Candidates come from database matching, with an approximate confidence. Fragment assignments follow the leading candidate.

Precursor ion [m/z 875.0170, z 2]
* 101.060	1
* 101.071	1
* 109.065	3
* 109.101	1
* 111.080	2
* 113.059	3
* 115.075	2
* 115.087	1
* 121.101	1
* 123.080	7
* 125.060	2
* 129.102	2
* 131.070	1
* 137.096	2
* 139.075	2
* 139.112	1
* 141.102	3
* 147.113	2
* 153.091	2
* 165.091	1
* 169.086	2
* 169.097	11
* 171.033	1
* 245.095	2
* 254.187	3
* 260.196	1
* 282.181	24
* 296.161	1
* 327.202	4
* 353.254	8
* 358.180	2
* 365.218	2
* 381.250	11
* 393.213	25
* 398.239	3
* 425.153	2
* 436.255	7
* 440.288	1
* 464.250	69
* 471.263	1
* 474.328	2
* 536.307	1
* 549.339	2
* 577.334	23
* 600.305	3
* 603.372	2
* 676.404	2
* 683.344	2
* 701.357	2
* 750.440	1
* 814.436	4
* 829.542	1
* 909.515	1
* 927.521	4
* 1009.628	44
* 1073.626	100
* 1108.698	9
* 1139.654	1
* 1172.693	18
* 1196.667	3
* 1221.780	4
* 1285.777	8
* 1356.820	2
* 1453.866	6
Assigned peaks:
147.113: y1 +K
260.196: y2 +L
474.328: y4 +TL
603.372: y5 +E
829.542: y7 +LL
1073.626: y9 +PM[+15.9949]
1172.693: y10 +V
1285.777: y11 +L
1356.820: y12 +A
1453.866: y13 +P
296.161: b3 +[-17.0265]-QAL
393.213: b4 +P
464.250: b5 +A
577.334: b6 +L
676.404: b7 +V
129.102: y1-H2O
1009.628: y9-CH4SO
1108.698: y10-CH4SO
1221.780: y11-CH4SO
365.218: a4
436.255: a5
549.339: a6
141.102: internal PA-CO
169.097: internal PA
245.095: internal PM[+15.9949]
282.181: internal ALP
358.180: internal PM[+15.9949]L
381.250: internal PALV
471.263: internal PM[+15.9949]LL
600.305: internal PM[+15.9949]LLE
701.357: internal PM[+15.9949]LLET
101.071: imm(Q)
Best hit: [-17.0265]-QALPALVPM[+15.9949]LLETLLK
Est. probability: 0.99
Close rivals: none
PTMs: cyclisation to pyroglutamate on the N-terminus and oxidation on M9 | Molecular formula: C82H141N17O22S | Calculated mass: 1748.0158 Da | Error: +2.1 ppm | Precursor neutral mass: 1748.019 Da | Order not shown by the fragments: Q1-L3, P8-M9, T13-L14

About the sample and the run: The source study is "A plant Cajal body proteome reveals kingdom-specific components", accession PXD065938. organism=Nicotiana benthamiana. Conditions of this sample: material: leaf nuclear fractions and isolated Cajal bodies; extract: fluorescence-activated sorted nuclei and particles, crosslink reversed; method: label-free, Orbitrap Exploris 480, top20 HCD; pooled peak list. The proteins had been digested by trypsin. Where isotope peaks gave a fragment's charge, it was converted to its singly charged m/z.